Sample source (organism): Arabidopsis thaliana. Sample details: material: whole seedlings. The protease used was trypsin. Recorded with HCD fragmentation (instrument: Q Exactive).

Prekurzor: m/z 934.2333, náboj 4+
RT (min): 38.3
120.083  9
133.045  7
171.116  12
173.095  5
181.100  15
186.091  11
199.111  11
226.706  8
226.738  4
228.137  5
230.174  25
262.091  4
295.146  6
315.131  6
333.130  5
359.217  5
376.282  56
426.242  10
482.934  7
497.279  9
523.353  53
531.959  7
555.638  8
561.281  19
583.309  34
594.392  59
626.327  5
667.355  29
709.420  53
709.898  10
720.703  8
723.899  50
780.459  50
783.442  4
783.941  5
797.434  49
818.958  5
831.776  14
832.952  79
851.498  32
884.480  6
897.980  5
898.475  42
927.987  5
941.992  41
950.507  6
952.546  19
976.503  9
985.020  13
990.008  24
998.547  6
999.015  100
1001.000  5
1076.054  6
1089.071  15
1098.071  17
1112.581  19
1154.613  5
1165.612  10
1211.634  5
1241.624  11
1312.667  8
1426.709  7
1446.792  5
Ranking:
1) (tmt)-ESDSC(cam)K(tmt)PAIFAMSNPTLNAEC(cam)TAADAFK(tmt) (0.99)
Formula: C152[13C]12H260N37[15N]3O52S3
Share of listed intensity explained: 86%
Backbone bonds with an ion: 22 of 27
Fragment matches: 999.015 b14++, 832.952 b11++, 594.392 y3, 376.282 y1, 523.353 y2, 709.420 y4, 723.899 b9++, 780.459 y5, 797.434 b10++, 898.475 b12++, 941.992 b13++, 583.309 b6++, 851.498 y6, 667.355 b8++, 230.174 tag ion, 990.008 b14-H2O++, 952.546 y7, 561.281 b3, 1112.581 y8, 1098.071 b16++, 181.100 internal PT-H2O, 171.116 internal PT-CO, 1241.624 y9, 186.091 internal NA, 199.111 internal PT, 426.242 internal NPTL, 1165.612 b6, 497.279 internal PTLNA, 120.083 imm F, 1312.667 y10, 1426.709 y11, 133.045 imm C(cam), 315.131 internal NAE, 333.130 internal MSN, 173.095 internal TA, 359.217 b1, 1154.613 b17++, 1211.634 b18++, 228.137 internal LN, 1446.792 b9, 626.327 internal PTLNAE, 262.091 internal C(cam)T